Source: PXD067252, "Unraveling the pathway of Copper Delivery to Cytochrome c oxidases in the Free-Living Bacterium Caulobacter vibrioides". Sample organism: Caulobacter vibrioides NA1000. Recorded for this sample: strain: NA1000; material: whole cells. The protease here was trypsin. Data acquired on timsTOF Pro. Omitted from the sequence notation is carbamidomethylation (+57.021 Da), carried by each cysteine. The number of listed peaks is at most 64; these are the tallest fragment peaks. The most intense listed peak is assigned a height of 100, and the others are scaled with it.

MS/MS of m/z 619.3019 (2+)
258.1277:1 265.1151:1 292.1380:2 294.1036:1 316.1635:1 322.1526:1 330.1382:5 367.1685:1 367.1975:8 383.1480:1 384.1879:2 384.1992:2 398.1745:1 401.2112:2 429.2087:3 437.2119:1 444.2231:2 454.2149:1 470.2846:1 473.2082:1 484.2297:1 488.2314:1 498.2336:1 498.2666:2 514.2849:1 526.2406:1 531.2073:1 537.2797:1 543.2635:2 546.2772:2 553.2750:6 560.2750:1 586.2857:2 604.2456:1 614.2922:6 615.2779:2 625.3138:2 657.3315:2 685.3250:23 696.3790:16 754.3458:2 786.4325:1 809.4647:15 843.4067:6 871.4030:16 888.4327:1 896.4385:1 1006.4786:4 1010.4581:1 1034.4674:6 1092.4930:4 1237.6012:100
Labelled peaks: y3 at 367.1975, y4 at 553.2750, b6 at 614.2922, a7 at 657.3315, b7 at 685.3250, a8 at 843.4067, b8 at 871.4030, a9 at 1006.4786, y9 at 1010.4581, b9 at 1034.4674, parent at 1237.6012
Rank 1: ARDEAAAWYGK (99%)
PTMs: none; Chemical formula: C55H80N16O17; Calculated mass: 1236.5887 Da; Matched intensity: 66%; Bond coverage: 5 of 10; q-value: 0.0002; Protein's organism: Caulobacter vibrioides; Precursor neutral mass: 1236.589 Da; Order not fixed by the main ion series: A1-R2, D3-A6, G10-K11